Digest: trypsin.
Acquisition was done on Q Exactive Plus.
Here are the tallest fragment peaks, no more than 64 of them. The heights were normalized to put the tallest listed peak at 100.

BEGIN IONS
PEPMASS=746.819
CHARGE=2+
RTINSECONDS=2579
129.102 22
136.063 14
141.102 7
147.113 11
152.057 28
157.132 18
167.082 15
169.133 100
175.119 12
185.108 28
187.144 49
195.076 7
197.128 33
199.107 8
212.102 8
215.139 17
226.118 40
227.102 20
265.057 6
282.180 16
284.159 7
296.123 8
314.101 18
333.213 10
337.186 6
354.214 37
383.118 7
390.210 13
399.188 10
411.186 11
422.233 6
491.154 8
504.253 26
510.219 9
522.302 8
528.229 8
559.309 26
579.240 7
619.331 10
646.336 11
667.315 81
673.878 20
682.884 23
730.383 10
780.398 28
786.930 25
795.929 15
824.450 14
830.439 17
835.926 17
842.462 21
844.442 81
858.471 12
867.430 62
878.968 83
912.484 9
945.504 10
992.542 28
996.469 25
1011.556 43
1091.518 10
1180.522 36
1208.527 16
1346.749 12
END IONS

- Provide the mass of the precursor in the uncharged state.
  1491.623 Da; that is (m/z − 1.00728) times 2.

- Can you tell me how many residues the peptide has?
  Its length is 12 residues.

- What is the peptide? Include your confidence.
  1. TLS[+79.9663]DESIYNSQR	99%

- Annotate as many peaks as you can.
  175.119 (y(1)); 187.144 (a(2)); 197.128 (b(2)-H2O); 215.139 (b(2)); 284.159 (b(3)-H3PO4); 390.210 (y(3)); 399.188 (b(4)-H3PO4); 504.253 (y(4)); 528.229 (b(5)-H3PO4); 667.315 (y(5)); 780.398 (y(6)); 867.430 (y(7)); 996.469 (y(8)); 1180.522 (y(10)-H3PO4)

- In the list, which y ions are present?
  y1, y3, y4, y5, y6, y7 and y8.

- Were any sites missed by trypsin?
  It has none.

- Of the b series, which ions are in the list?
  b2.